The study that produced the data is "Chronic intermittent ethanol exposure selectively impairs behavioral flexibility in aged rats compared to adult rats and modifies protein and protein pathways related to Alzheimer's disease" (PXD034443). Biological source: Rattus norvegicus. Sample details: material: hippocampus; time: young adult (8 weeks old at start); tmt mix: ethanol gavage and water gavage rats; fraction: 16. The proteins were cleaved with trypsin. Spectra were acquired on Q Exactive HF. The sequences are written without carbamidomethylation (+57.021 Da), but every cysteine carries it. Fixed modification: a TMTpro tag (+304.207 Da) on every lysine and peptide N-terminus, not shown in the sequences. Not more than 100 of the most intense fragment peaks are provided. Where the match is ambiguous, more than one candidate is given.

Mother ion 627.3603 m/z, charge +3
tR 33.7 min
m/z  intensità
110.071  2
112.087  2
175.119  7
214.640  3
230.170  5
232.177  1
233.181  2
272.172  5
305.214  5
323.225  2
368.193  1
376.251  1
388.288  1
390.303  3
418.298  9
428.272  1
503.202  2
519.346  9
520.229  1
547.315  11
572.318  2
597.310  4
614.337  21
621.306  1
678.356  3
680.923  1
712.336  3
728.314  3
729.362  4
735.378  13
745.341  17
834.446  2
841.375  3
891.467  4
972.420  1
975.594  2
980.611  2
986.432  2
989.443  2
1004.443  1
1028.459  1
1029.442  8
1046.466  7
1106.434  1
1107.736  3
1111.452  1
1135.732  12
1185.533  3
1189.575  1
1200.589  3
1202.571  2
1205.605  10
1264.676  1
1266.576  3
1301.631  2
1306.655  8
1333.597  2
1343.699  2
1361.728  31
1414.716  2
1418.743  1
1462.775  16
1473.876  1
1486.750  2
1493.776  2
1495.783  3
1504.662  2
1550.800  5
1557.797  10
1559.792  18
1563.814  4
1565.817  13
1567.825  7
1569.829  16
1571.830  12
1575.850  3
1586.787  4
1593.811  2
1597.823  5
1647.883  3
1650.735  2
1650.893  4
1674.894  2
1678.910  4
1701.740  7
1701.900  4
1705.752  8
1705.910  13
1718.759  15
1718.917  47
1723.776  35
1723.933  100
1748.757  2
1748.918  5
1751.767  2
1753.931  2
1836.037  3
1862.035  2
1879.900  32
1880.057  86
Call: LTPSKPQNCAR [90%]
Calculated monoisotopic mass: 1879.0595 Da; Error: -0.2 ppm; Matched intensity: 27%; Backbone bonds with an ion: 6 of 10; From protein: Phospholipid phosphatase related 2 (Plppr2, F1LR33); Residues: 335-345; Species: Rattus norvegicus; Measured neutral mass: 1879.059 Da
Ion assignments: precursor at 1880.057, y9 at 1361.728, y6 at 745.341, y10 at 1462.775, b5 at 1135.732, b1 at 418.298, b2 at 519.346, y1 at 175.119, intact tag at 305.214, y6-NH3 at 728.314, a1 at 390.303, a5 at 1107.736, Imm-R-NH3 at 112.087, y4-NH3 at 503.202, y4 at 520.229, b7^2 at 680.923, y8 at 1264.676